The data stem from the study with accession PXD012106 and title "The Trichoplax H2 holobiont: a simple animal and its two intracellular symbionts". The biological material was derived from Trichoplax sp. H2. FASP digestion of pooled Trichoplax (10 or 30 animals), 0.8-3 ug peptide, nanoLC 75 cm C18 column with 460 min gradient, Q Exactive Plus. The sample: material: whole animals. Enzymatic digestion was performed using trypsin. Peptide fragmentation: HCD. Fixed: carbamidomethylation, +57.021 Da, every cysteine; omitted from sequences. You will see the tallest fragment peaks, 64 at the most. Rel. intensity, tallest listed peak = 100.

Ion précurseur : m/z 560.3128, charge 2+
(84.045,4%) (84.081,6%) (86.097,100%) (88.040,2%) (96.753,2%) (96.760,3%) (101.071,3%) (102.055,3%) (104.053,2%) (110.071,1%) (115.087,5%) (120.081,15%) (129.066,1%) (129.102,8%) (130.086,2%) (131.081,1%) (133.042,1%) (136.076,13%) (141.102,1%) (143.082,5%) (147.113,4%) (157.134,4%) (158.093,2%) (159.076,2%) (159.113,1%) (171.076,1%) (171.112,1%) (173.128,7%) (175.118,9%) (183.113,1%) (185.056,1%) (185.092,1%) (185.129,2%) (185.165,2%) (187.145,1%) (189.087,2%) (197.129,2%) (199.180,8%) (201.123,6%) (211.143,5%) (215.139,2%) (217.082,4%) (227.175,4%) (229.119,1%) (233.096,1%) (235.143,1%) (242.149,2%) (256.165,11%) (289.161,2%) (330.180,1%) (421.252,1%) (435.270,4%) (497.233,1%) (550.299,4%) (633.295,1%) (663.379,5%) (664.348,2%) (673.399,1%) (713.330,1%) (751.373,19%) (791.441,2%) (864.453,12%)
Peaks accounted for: y1 +R 175.12, y3 +FL 435.27, y4 +D 550.30, y5 +N 664.35, y6 +S 751.37, y7 +L 864.45, b2 +AA 143.08, b3 +I 256.17, y1-NH3 158.09, a2 115.09, internal AI-CO 157.13, internal LS-CO 173.13, internal LS-H2O 183.11, internal AI 185.13, internal IL-CO 199.18, internal LS 201.12, internal IL 227.18, Imm-L/I 86.10, Imm-D 88.04, Imm-F 120.08
Proposed peptide: AAILSNDFLR
Confidence: very high, 99%
Mods: none | Elemental formula: C50H82N14O15 | Calculated mass: 1118.6084 Da | Precursor mass error: +2.4 ppm | Intensity explained: 68% | Cleavages seen: 7 of 9 | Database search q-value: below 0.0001 | Measured neutral mass: 1118.611 Da